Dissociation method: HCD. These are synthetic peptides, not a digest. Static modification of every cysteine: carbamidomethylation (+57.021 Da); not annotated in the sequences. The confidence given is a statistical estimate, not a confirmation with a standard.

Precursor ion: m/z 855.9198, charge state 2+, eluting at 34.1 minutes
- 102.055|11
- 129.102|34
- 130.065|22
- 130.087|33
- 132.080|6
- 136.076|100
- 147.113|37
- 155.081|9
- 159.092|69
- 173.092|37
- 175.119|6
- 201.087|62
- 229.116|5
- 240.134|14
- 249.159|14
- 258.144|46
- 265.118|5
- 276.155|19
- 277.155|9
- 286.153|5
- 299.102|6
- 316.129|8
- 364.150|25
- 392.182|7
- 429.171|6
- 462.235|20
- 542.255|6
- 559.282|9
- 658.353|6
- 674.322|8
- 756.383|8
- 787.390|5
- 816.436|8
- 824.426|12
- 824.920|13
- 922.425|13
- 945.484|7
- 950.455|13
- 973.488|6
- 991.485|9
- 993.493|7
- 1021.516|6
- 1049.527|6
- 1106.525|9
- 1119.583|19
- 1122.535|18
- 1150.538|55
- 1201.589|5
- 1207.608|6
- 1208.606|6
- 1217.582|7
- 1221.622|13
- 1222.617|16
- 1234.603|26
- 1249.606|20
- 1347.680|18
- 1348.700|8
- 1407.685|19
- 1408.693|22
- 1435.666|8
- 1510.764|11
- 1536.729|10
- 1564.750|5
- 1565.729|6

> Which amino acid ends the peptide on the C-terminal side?
Lysine, symbol K.

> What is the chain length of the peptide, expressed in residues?
The peptide is 14 residues long.

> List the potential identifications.
1. AEYLDSSRVEVWEK (prob. 0.99)

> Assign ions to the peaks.
y1 at 147.11, y2 at 276.16, y3 at 462.24, y9 at 1119.58, y10 at 1234.60, y11 at 1347.68, y12 at 1510.76, b2 at 201.09, b3 at 364.15, b8 at 922.43, b10 at 1150.54, b11 at 1249.61, y1-H2O at 129.10, y1-NH3 at 130.09, y2-H2O at 258.14, y10-NH3 at 1217.58, a2 at 173.09, a10 at 1122.54, int. LD at 229.12, int. YL-CO at 249.16, int. YL at 277.16, int. VW at 286.15, int. WE at 316.13, int. YLD at 392.18, imm. E at 102.06, imm. Y at 136.08, imm. W at 159.09

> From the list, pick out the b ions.
b2, b3, b8, b10 and b11.

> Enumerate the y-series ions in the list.
y1, y2, y3, y9, y10, y11 and y12.

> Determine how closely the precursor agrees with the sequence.
The calculated value is m/z 855.9203, and the resulting error is -0.6 ppm.